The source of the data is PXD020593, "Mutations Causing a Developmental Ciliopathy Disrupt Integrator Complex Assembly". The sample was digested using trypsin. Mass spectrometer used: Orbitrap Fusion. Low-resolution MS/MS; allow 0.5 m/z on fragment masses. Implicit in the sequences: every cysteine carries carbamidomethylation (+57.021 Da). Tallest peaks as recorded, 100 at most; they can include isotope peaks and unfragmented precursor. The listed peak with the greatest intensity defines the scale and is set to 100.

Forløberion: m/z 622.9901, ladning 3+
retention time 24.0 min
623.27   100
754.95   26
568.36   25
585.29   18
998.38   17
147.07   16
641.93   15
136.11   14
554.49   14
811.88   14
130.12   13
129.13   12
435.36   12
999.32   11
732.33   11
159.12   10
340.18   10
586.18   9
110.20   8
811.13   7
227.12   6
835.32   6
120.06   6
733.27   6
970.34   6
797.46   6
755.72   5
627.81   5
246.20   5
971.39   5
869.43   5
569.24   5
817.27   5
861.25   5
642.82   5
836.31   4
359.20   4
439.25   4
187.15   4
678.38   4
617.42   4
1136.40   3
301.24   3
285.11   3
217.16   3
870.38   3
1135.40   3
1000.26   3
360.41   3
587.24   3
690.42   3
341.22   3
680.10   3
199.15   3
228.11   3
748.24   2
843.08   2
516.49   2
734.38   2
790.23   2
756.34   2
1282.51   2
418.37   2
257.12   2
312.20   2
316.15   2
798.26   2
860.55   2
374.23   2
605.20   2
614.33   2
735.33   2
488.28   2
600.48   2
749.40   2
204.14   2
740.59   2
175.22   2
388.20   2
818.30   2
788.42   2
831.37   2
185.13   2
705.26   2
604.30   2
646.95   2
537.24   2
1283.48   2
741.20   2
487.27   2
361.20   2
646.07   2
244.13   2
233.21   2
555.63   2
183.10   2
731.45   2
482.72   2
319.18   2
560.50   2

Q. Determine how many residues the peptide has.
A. A total of 14 residues.

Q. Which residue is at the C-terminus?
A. Lysine, i.e. K.

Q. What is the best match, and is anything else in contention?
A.
#1 IREWYSYHFPELVK (confidence 99%)

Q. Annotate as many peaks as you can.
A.
120.06,imm F
136.11,imm Y
147.07,y1
159.12,imm W
246.20,y2
359.20,y3
418.37,b6²⁺
435.36,y7²⁺
488.28,y4
560.50,y9²⁺
568.36,b8²⁺
585.29,y5 or b4
641.93,y10²⁺ or b9²⁺
690.42,b10²⁺
732.33,y6
733.27,y6 M+1
748.24,b5
754.95,b11²⁺
811.88,b12²⁺
817.27,b6-H2O
818.30,b6-H2O M+1
835.32,b6
836.31,b6 M+1
869.43,y7
870.38,y7 M+1
998.38,b7
999.32,b7 M+1
1135.40,b8

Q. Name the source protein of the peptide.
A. Nucleolar protein 56 (Nop56, Q8IGT5, Drosophila melanogaster), residues 190 to 203.

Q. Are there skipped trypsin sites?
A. The enzyme failed to cut after R2, giving a count of 1.